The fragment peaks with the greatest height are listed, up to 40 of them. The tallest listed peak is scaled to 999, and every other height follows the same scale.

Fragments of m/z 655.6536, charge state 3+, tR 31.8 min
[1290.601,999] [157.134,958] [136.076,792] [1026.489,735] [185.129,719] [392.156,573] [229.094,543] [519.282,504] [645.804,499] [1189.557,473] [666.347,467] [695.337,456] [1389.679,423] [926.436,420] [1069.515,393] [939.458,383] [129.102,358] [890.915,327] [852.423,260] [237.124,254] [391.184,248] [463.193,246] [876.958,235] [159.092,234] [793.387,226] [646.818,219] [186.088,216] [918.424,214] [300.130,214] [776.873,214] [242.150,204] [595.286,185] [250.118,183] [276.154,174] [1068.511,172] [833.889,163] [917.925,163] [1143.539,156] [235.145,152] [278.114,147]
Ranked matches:
1. IANNYVTYSSWFKDKE (almost certain)
Formula: C91H129N21O28
Theoretical neutral mass: 1963.9316 Da
Bonds covered: 14 of 15
From protein: Hexapeptide transferase family protein (Celly_1903, F0RCM9)
Species: Cellulophaga lytica
Precursor neutral mass: 1963.939 Da
Stretches of unproven order: K15-E16
Fragment ions:
[1290.601,999](y10) [157.134,958](a2) [136.076,792](Imm-Y) [1026.489,735](b9) [185.129,719](b2) [392.156,573](internal NNY) [229.094,543](internal NN) [519.282,504](y4) [645.804,499](y10 2+) [1189.557,473](y9) [666.347,467](y5) [695.337,456](y11 2+) [1389.679,423](y11) [926.436,420](y15 2+) [1069.515,393](?) [939.458,383](b8) [129.102,358](?) [890.915,327](y14 2+) [852.423,260](y6) [237.124,254](?) [391.184,248](y3) [463.193,246](internal ANNY) [876.958,235](?) [159.092,234](Imm-W) [793.387,226](?) [646.818,219](?) [186.088,216](internal AN) [918.424,214](y15-NH3 2+ isotope) [300.130,214](internal ANN) [776.873,214](y12 2+) [242.150,204](?) [595.286,185](y9 2+) [250.118,183](internal NY-CO) [276.154,174](y2) [1068.511,172](?) [833.889,163](y13 2+) [917.925,163](y15-NH3 2+) [1143.539,156](?) [235.145,152](?) [278.114,147](internal NY)

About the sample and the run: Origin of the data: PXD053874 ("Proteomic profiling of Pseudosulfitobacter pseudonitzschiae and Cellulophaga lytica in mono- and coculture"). Species in the dataset: Cellulophaga lytica and Pseudosulfitobacter pseudonitzschiae. The sample: material: cells from agar colonies; medium: RMAR agar (1.2% agar). The protein sample was treated with trypsin for digestion. MS/MS on Orbitrap Exploris 480, fragmentation by HCD.